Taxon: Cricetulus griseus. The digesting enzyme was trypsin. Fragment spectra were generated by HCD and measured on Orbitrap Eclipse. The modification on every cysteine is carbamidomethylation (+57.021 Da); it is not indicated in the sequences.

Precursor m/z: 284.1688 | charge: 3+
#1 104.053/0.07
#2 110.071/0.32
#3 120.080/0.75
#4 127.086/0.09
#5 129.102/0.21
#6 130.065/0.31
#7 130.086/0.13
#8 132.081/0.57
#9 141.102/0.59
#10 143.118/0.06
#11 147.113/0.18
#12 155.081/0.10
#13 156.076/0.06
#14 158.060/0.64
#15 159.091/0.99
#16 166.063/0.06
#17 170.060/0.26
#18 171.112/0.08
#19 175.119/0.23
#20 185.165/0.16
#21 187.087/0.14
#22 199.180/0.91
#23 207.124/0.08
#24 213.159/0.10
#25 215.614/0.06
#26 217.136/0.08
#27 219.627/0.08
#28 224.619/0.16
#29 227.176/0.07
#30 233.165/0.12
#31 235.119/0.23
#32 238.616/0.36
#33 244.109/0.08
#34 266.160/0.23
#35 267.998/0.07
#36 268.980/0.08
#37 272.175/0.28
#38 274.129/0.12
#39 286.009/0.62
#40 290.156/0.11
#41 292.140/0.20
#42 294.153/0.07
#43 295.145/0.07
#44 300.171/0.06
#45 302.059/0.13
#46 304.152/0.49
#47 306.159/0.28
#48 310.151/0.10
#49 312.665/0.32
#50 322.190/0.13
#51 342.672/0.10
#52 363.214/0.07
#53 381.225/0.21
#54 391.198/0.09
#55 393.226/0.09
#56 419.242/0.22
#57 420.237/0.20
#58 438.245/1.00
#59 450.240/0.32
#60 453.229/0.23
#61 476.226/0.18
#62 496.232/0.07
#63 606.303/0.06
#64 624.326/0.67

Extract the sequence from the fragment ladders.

Precursor (3+) at m/z 284.1688: neutral mass 849.485 Da.

y series, read from the C-terminus, beginning at water plus a proton (19.018):
y1 147.113: +128.095 = K
y3 381.225: +234.112 = possibly A + Y, or F + S, or H + P
y4 438.245: +57.020 = G
y5 624.326: +186.081 = W
What is left from the last y ion to MH+: 226.17 = tentatively L/I + L/I

What the steps support is [226.17 Da]WG[234.112 Da]K; they leave the rest open.

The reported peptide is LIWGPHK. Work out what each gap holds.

226.17: LI, 226.168 by calculation
234.112: PH, 234.112 by calculation
Total: 849.486 Da calculated, 849.485 Da from the precursor.

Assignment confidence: 98%
Ions assigned: [(147.113, "y(1)"), (381.225, "y(3)"), (438.245, "y(4)"), (219.627, "y(4)(2+)"), (624.326, "y(5)"), (312.665, "y(5)(2+)"), (227.176, "b(2)"), (129.102, "y(1)-18"), (130.086, "y(1)-17"), (266.160, "y(2)-18"), (363.214, "y(3)-18"), (420.237, "y(4)-18"), (304.152, "y(5)-17(2+)"), (199.180, "a(2)"), (292.140, "internal-GPH"), (110.071, "imm(H)"), (159.091, "imm(W)")]